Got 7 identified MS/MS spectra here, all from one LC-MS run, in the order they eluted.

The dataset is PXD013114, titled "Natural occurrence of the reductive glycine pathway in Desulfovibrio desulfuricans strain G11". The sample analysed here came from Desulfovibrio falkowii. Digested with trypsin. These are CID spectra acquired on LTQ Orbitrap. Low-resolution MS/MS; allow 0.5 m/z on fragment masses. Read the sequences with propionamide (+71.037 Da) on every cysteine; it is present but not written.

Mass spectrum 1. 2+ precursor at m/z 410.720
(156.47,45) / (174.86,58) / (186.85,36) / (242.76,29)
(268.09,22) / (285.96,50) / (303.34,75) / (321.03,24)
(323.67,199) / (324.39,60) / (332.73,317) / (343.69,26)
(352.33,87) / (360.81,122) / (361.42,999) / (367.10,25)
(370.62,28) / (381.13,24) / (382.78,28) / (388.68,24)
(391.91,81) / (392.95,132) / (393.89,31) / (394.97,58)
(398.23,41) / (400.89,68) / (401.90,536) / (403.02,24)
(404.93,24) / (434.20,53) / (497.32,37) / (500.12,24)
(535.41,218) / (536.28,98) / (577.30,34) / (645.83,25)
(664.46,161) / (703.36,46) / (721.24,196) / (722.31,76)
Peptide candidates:
* VGETMKR (prob. 0.99)
Matched intensity: 73%; Bonds covered: 5 of 6; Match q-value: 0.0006
Peak annotations: y6²⁺ = 361.42; p-H2O²⁺ = 401.90; y5²⁺ = 332.73; y4 = 535.41; b6²⁺ or y5-H2O²⁺ = 323.67; y6 = 721.24; y5 = 664.46; y4 M+1 = 536.28; y6-H2O²⁺ = 352.33; y6 M+1 = 722.31; y2 = 303.34; y3 = 434.20; y6-H2O = 703.36; b5-H2O = 500.12

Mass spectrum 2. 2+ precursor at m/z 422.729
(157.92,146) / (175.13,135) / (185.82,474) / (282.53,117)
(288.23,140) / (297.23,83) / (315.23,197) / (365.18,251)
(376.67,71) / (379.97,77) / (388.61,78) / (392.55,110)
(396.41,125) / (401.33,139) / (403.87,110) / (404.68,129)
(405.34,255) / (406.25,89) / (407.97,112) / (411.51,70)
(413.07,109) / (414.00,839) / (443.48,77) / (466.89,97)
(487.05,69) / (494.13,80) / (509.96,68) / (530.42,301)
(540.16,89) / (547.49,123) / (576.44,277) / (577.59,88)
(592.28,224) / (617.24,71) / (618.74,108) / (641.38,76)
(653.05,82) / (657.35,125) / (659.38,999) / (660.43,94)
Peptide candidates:
* NAEELLR (prob. 0.99)
Matched intensity: 45%; Bonds covered: 5 of 6; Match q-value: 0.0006
Peak annotations: y5 = 659.38; p-H2O²⁺ = 414.00; y4 = 530.42; b3 = 315.23; y2 = 288.23; y3 = 401.33; y1 = 175.13; y5 M+1 = 660.43; b5-NH3 = 540.16; b3-H2O = 297.23; y5-H2O = 641.38

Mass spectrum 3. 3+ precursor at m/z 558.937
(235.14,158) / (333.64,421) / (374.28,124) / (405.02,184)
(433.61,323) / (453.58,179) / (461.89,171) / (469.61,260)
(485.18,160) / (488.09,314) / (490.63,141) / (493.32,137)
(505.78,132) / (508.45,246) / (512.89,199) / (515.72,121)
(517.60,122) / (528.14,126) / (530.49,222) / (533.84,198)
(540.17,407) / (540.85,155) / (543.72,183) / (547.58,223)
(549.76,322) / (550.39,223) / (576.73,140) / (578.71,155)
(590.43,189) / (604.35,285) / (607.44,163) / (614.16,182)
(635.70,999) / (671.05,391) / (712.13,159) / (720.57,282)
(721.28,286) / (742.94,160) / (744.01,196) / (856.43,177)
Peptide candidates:
* AYVAGEFAPNAGAHSGR (prob. 0.90)
Matched intensity: 29%; Bonds covered: 7 of 16; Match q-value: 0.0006
Peak annotations: y13²⁺ = 635.70; y14²⁺ = 671.05; y9²⁺ = 433.61; y10²⁺ = 469.61; b4 or b8²⁺ = 405.02; b9²⁺ = 453.58; y12²⁺ = 607.44; b2 = 235.14

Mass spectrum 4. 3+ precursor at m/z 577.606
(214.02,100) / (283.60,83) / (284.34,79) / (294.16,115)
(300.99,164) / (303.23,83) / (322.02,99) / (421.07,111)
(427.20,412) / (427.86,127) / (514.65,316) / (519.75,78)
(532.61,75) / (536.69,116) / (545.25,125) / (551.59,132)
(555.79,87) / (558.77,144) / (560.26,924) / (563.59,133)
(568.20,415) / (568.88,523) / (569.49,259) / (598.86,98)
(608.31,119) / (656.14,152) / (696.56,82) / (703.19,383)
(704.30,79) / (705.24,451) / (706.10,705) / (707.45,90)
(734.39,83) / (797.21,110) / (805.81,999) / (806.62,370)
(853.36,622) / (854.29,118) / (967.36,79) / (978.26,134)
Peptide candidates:
* CFVNSKYDPATGETK (prob. 0.90)
Matched intensity: 22%; Bonds covered: 5 of 14; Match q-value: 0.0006
Peak annotations: y13²⁺ = 705.24; y7 = 703.19; b8²⁺ = 514.65; y12²⁺ = 656.14; b9²⁺ = 563.59; a2 = 294.16; b3 = 421.07; b2 = 322.02; y11²⁺ or b10²⁺ = 598.86; y13-H2O²⁺ = 696.56; y7 M+1 = 704.30; y14³⁺ = 519.75

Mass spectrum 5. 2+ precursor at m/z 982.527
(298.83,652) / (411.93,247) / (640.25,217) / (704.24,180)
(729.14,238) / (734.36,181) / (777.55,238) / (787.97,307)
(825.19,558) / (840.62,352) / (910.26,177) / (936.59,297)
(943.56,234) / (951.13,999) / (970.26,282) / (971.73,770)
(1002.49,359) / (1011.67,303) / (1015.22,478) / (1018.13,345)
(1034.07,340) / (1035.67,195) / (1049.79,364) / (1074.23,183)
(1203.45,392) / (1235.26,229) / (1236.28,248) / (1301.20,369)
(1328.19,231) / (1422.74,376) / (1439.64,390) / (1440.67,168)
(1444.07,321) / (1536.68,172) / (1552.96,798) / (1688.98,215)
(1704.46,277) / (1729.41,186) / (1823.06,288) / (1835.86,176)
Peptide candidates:
* AIIINPEGGKNQPLQDEK (prob. 0.90)
Matched intensity: 18%; Bonds covered: 5 of 17; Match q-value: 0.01
Peak annotations: y8 = 971.73; y13 = 1439.64; y6 = 729.14; y14²⁺ = 777.55; b16 = 1688.98; b7-NH3 = 734.36; y14-NH3 = 1536.68; y13 M+1 = 1440.67

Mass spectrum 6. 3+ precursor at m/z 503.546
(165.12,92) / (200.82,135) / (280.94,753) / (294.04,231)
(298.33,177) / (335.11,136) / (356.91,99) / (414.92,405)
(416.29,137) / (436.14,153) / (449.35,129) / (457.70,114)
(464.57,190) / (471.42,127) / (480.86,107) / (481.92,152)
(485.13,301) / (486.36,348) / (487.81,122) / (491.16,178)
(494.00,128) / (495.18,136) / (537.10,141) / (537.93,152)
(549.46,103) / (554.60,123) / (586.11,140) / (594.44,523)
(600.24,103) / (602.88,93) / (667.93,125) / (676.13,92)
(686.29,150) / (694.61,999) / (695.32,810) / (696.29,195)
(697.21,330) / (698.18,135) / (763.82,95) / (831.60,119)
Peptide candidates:
* CFNLESDDAHMR (prob. 0.90)
Matched intensity: 16%; Bonds covered: 4 of 11; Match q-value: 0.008
Peak annotations: y10²⁺ = 594.44; a2 = 294.04; b3 = 436.14; y9²⁺ = 537.10; y7²⁺ = 416.29; b11²⁺ or y11²⁺ = 667.93; y8²⁺ = 480.86

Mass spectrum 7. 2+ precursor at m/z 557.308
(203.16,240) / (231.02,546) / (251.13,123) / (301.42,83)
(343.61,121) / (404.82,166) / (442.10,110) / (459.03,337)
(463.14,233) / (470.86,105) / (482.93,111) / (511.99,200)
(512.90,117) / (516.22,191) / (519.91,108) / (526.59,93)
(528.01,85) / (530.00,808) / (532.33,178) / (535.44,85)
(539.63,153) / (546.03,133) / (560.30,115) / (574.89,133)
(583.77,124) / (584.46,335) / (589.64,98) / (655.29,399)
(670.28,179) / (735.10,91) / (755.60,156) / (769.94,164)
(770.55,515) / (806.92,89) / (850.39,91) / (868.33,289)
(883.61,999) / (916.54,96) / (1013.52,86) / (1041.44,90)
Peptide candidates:
* MVLDAPQIAR (prob. 0.99)
Matched intensity: 56%; Bonds covered: 5 of 9; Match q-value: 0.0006
Peak annotations: y8 = 883.61; b5 = 530.00; b2 = 231.02; y7 = 770.55; y6 = 655.29; b4 = 459.03; y5 = 584.46; b8 = 868.33; a2 = 203.16; y8²⁺ or b4-NH3 = 442.10; b8-H2O = 850.39